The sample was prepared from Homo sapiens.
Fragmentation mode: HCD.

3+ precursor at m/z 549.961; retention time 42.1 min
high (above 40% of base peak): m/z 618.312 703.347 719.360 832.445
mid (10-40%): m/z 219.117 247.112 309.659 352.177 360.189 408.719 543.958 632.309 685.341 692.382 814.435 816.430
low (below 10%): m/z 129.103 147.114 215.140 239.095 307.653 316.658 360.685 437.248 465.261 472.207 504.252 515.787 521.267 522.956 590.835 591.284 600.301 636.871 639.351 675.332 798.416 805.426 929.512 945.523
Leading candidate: M[Oxidation]VLGSQALLTPTSADK - 0.99
Modified residues: oxidation on M1 | Cleavages seen: 8 of 15 | From protein: 2-hydroxyacyl-CoA lyase 2 (ILVBL, A1L0T0) | Neutral mass: 1646.861 Da | Stretches of unproven order: M1-V2, L3-S5, P11-D15
Assignments: 618.31 = y(6) | 719.36 = y(7) | 703.35 = b(7) | 832.45 = y(8) | 816.43 = b(8) | 309.66 = y(6)²⁺ | 219.12 = a(2) | 632.31 = b(6) | 247.11 = b(2) | 814.44 = y(8)-H2O | 692.38 = y(14)-H2O²⁺ | 543.96 = parent-H2O³⁺ | 685.34 = b(7)-H2O | 945.52 = y(9) | 215.14 = internal-LT | 472.21 = internal-PTSAD | 798.42 = b(8)-H2O | 639.35 = b(7)-CH4SO | 504.25 = b(5) | 929.51 = b(9) | 129.10 = y(1)-H2O | 600.30 = y(6)-H2O | 147.11 = y(1)